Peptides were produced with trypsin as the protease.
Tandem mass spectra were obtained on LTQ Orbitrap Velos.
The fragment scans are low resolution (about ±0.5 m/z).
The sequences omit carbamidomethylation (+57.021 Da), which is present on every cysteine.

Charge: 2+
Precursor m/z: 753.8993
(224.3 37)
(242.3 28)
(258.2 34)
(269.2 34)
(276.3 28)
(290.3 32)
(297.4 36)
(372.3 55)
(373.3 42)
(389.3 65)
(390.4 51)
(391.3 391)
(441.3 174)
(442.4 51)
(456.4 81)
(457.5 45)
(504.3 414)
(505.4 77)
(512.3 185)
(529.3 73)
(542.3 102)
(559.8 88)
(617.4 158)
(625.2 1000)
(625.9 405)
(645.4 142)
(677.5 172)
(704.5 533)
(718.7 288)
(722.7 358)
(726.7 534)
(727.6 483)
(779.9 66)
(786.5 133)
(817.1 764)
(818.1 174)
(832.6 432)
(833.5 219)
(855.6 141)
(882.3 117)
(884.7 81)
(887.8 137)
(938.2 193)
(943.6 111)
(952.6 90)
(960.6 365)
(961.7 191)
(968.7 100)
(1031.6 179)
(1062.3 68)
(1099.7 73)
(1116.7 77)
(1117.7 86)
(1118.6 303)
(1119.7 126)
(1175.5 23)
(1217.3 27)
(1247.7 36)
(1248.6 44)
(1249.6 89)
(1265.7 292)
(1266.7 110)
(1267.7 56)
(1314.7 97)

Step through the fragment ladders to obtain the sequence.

For the precursor at m/z 753.8993 in charge state 2+, the neutral mass is 1505.784 Da.

y ions in order from the C-terminus, measured from water plus a proton (19.018):
y2 290.3: +271.3 = maybe D + R; order not shown
y3 391.3: +101.0 = T
y4 504.3: +113.0 = L/I
y5 617.4: +113.1 = L/I
y6 704.5: +87.1 = S
y7 832.6: +128.1 = K/Q
y8 960.6: +128.0 = K/Q
y9 1031.6: +71.0 = A
y10 1118.6: +87.0 = S
y11 1265.7: +147.1 = F
Last y ion to whole peptide (MH+): 241.1 = maybe K/Q + L/I; order not shown

Reading the b ions from the N-terminus, with a proton (1.007) as the start:
b2 242.3: +241.3 = maybe K/Q + L/I; order not shown
b3 389.3: +147.0 = F
b 1116.7: +727.4 = a stretch that the mass alone does not identify
End of the b ladder to MH+ - H2O: 372.1 = a mass that would fit W + W

These steps get as far as {241.3}FSA(K/Q)(K/Q)SLLT{271.3}, leaving the gaps open. Read L as L or I.

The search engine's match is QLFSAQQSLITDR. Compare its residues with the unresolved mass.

241.3: QL, 241.143 by calculation
271.3: DR, 271.128 by calculation
Whole peptide: calculated 1505.784 Da, measured 1505.784.

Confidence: confident
Marked peaks:
mz,ion
224.3,b2-H2O
242.3,b2
290.3,y2
372.3,b3-NH3
389.3,b3
391.3,y3
504.3,y4
505.4,y4 13C
529.3,b5-H2O
559.8,y10++
617.4,y5
704.5,y6
786.5,b7-NH3
832.6,y7
833.5,y7 13C
943.6,y8-NH3
960.6,y8
961.7,y8 13C
1031.6,y9
1099.7,b10-NH3
1116.7,b10
1118.6,y10
1119.7,y10 13C
1247.7,y11-H2O
1248.6,y11-NH3
1265.7,y11
1266.7,y11 13C
1314.7,b12-H2O